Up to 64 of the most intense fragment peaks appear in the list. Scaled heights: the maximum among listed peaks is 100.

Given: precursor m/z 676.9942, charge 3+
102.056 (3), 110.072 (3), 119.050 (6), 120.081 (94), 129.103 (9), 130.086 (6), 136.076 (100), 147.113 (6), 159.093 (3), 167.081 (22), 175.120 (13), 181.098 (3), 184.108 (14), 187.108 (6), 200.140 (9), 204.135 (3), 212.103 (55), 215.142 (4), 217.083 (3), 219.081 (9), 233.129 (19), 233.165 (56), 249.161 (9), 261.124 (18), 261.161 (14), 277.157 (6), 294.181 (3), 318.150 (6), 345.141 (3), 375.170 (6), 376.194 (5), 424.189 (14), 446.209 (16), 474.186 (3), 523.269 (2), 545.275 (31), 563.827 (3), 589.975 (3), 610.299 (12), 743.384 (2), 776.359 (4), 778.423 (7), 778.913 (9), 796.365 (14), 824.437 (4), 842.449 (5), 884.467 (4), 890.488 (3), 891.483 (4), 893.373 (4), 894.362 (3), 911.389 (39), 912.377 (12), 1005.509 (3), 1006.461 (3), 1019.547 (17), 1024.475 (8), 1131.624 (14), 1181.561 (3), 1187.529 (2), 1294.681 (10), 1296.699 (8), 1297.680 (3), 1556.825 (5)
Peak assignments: 175.120: y(1), 376.194: y(4), 523.269: y(5), 610.299: y(6), 796.365: y(8), 911.389: y(9), 1024.475: y(10), 1187.529: y(11), 375.170: b(3), 446.209: b(4), 545.275: b(5), 743.384: b(7), 842.449: b(8), 1005.509: b(9), 893.373: y(9)-H2O, 894.362: y(9)-NH3, 1006.461: y(10)-H2O, 824.437: b(8)-H2O, 200.140: a(2), 217.083: int. ES, 219.081: int. M(ox)A, 249.161: int. YL-CO, 277.157: int. YL, 318.150: int. M(ox)AV, 102.056: imm. E, 120.081: imm. F, 136.076: imm. Y
Proposed peptides:
1. NIM(ox)AVPTVYLN(deam)GESFGSGR [99%]
Modifications: oxidation on M3 and deamidation on N11
Molecular formula: C88H137N23O30S
Share of listed intensity explained: 52%
Cleavages seen: 12 of 18
Protein match: NADH dehydrogenase (ahpF, P42974)
Location: 166-184
Neutral mass: 2027.961 Da
Order taken from the database: N1-M3, P6-T7, G12-E13, G16-G18

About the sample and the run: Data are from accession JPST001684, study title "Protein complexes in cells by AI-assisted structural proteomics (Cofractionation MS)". Species of origin: Bacillus subtilis subsp. subtilis str. 168. Recorded for this sample: strain: 168. The protease used was trypsin. Instrument: Q Exactive.